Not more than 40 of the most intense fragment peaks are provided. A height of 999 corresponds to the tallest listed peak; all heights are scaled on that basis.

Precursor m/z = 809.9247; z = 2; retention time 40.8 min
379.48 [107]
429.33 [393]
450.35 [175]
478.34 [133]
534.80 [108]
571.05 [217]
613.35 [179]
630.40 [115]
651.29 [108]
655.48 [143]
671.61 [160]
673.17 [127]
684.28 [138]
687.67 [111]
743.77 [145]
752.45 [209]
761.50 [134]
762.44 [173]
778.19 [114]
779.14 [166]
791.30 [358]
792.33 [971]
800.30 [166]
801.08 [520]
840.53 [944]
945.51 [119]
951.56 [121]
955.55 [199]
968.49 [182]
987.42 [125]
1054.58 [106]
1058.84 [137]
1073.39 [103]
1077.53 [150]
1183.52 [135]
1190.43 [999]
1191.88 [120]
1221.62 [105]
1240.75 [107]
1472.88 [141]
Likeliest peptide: YTNGGSAQPLEQILK [0.99]
Mods: none
Elemental formula: C71H115N19O24
Calculated mass: 1617.8362 Da
Precursor mass error: -0.9 ppm
Intensity explained: 30%
Bond coverage: 6 of 14
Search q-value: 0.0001
Precursor neutral mass: 1617.835 Da
Labelled peaks: 613.35 is y(5)-NH3; 630.40 is y(5); 651.29 is b(7); 779.14 is b(8); 801.08 is p-H2O^2; 840.53 is y(7); 951.56 is y(8)-NH3; 968.49 is y(8); 1183.52 is y(11); 1240.75 is y(12); 1472.88 is b(14)

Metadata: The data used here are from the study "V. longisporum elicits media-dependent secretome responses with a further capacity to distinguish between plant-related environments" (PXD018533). The sample originates from Verticillium longisporum. Sample details: strain: Vl43; material: culture supernatant (exoproteome); medium: simulated xylem medium; time: 4 days in test medium after 4 days pre-culture. The protein sample was treated with trypsin for digestion. Spectra were acquired by CID fragmentation; the instrument was LTQ Orbitrap Velos. The fragment scans are low resolution (about ±0.5 m/z).